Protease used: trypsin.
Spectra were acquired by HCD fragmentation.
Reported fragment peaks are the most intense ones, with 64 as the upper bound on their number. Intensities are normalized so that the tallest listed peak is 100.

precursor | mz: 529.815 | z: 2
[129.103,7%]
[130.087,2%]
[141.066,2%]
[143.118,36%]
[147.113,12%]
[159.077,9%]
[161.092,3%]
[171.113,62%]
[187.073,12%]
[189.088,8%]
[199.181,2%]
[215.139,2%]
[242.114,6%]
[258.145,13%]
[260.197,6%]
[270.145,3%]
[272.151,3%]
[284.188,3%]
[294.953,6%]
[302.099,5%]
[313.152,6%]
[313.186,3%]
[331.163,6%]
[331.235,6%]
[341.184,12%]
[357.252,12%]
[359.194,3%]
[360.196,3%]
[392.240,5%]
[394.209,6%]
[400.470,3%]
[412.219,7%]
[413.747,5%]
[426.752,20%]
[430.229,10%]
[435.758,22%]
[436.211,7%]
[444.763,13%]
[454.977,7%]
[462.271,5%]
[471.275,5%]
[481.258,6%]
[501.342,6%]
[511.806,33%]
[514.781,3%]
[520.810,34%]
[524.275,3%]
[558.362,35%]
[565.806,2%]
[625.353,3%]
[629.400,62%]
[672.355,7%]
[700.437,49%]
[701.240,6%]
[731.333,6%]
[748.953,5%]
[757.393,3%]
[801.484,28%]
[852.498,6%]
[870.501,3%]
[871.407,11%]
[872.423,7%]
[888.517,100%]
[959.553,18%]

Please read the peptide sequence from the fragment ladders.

The neutral mass calculated from the precursor m/z 529.815 and charge 2+ is 1057.615 Da.

From a start of water plus a proton (19.018), the y ions read from the C-terminal end:
y1 147.113: +128.095 = K
y2 260.197: +113.084 = L/I
y3 331.235: +71.038 = A
y5 501.342: +170.107 = a gap that may be A + V, or G + L/I (this step gives no order)
y6 558.362: +57.020 = G
y7 629.400: +71.038 = A
y8 700.437: +71.037 = A
y9 801.484: +101.047 = T
y10 888.517: +87.033 = S
y11 959.553: +71.036 = A
From the final y ion to the whole peptide (MH+): 99.07 = V

b ions read from the N-terminal end; the starting point is a proton (1.007):
b2 171.113: +170.106 = a gap that may be A + V, or G + L/I (this step gives no order)
b3 258.145: +87.032 = S
b4 359.194: +101.049 = T
b5 430.229: +71.035 = A

These singly charged ions give only part of the sequence: VASTAAG<170.107>ALK. Any L could be I.

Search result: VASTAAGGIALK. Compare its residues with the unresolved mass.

- GI: calculated 170.106, observed 170.107
Calculated mass 1057.613 Da; observed 1057.615 Da.

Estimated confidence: 0.99
Peak assignments: 147.11: y1 | 260.20: y2 | 331.24: y3 | 501.34: y5 | 558.36: y6 | 629.40: y7 | 700.44: y8 | 801.48: y9 | 888.52: y10 | 444.76: y10++ | 959.55: y11 | 171.11: b2 | 258.15: b3 | 359.19: b4 | 430.23: b5 | 129.10: y1-H2O | 130.09: y1-NH3 | 392.24: y9-H2O++ | 870.50: y10-H2O | 435.76: y10-H2O++ | 471.28: y11-H2O++ | 341.18: b4-H2O | 412.22: b5-H2O | 143.12: a2 | 520.81: prec-H2O++ | 141.07: int(AS-H2O) | 159.08: int(AS) | 161.09: int(ST-CO) | 189.09: int(ST) | 331.16: int(ASTA)